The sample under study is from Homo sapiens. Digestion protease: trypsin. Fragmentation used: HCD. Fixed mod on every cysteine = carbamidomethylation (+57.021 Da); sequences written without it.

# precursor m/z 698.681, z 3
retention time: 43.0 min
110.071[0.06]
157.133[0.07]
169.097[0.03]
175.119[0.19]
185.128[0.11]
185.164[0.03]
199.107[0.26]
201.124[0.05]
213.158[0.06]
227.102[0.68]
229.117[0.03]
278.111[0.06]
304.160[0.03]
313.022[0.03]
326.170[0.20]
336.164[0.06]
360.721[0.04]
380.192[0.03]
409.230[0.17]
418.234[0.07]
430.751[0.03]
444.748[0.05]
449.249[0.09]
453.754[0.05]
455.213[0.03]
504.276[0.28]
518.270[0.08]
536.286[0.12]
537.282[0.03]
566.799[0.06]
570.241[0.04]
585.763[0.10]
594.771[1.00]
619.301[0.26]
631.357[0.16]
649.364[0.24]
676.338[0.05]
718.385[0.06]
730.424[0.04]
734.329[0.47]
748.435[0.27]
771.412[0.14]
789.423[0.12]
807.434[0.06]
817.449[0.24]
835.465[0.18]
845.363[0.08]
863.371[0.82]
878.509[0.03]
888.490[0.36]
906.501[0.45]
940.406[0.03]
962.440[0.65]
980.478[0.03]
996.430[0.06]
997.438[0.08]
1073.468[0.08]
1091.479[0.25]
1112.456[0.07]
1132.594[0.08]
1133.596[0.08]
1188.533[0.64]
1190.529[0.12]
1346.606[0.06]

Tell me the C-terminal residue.
Arginine (R)

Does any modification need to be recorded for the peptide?
No modifications to list.

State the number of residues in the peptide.
19 residues long.

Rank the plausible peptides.
  PTHLSLVSAPEVEDDSLER [99%]

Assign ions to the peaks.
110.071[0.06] H immonium
157.133[0.07] ?
169.097[0.03] internal-AP
175.119[0.19] y1
185.128[0.11] ?
185.164[0.03] internal-LV-28
199.107[0.26] b2
201.124[0.05] internal-LS
213.158[0.06] internal-LV
227.102[0.68] internal-PE
229.117[0.03] internal-EV
278.111[0.06] ?
304.160[0.03] y2
313.022[0.03] ?
326.170[0.20] internal-PEV
336.164[0.06] b3
360.721[0.04] ?
380.192[0.03] ?
409.230[0.17] b8-18(2+)
418.234[0.07] b8(2+)
430.751[0.03] ?
444.748[0.05] b9-18(2+)
449.249[0.09] b4
453.754[0.05] b9(2+)
455.213[0.03] internal-PEVE
504.276[0.28] y4
518.270[0.08] b5-18
536.286[0.12] b5
537.282[0.03] ?
566.799[0.06] b11(2+)
570.241[0.04] internal-PEVED
585.763[0.10] y10-18(2+)
594.771[1.00] y10(2+)
619.301[0.26] y5
631.357[0.16] b6-18
649.364[0.24] b6
676.338[0.05] ?
718.385[0.06] ?
730.424[0.04] b7-18
734.329[0.47] y6
748.435[0.27] b7
771.412[0.14] ?
789.423[0.12] ?
807.434[0.06] ?
817.449[0.24] b8-18
835.465[0.18] b8
845.363[0.08] y7-18
863.371[0.82] y7
878.509[0.03] a9
888.490[0.36] b9-18
906.501[0.45] b9
940.406[0.03] ?
962.440[0.65] y8
980.478[0.03] ?
996.430[0.06] ?
997.438[0.08] ?
1073.468[0.08] y9-18
1091.479[0.25] y9
1112.456[0.07] ?
1132.594[0.08] b11
1133.596[0.08] b11 M+1
1188.533[0.64] y10
1190.529[0.12] ?
1346.606[0.06] y12

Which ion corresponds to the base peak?
The peak at m/z 594.771 is assigned to y10(2+), which represents the last 10 residues (PEVEDDSLER), charge 2+.

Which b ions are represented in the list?
b2, b3, b4, b5, b6, b7, b8, b9 and b11.

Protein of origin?
ATP-dependent RNA helicase DHX8 (DHX8, Q14562), residues 370 to 388.